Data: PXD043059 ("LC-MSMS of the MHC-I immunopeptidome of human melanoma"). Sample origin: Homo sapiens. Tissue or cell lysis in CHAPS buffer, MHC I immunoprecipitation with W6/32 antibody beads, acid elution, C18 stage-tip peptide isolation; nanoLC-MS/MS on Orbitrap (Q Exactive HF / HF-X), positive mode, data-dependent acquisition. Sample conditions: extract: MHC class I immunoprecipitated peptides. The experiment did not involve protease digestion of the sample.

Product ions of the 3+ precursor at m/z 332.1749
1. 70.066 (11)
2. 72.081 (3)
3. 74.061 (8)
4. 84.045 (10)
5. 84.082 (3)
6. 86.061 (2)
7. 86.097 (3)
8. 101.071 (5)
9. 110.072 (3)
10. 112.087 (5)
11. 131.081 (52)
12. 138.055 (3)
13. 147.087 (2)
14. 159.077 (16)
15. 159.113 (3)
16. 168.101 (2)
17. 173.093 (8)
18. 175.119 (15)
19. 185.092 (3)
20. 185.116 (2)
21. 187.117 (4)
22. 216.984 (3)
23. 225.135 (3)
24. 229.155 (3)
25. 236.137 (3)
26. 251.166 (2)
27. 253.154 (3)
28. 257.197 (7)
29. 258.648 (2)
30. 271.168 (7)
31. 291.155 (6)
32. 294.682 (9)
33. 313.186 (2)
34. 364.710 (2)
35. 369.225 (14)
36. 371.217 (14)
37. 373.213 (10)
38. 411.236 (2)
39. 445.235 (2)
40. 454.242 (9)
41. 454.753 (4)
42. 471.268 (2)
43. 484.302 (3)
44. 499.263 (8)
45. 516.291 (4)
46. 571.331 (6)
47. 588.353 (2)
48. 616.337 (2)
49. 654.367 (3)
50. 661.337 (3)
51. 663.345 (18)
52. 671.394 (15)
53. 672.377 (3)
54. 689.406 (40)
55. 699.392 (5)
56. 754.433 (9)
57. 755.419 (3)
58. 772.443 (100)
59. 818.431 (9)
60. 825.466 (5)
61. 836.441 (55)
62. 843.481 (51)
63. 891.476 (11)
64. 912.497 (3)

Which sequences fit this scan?
SAM(ox)TSGIRR
Confidence: 99%

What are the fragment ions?
y1 = 175.119, y4(2+) = 251.166, y5 = 588.353, y5(2+) = 294.682, y6 = 689.406, y7 = 836.441, y8(2+) = 454.242, b2 = 159.077, y4-NH3 = 484.302, y5-NH3 = 571.331, y6-H2O = 671.394, y6-NH3 = 672.377, y7-CH4SO = 772.443, y7-H2O = 818.431, y8-CH4SO = 843.481, y8-H2O(2+) = 445.235, a2 = 131.081, Imm-T = 74.061, Imm-L/I = 86.097, Imm-R-NH3 = 112.087

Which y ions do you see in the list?
y1, y4, y5, y6, y7 and y8.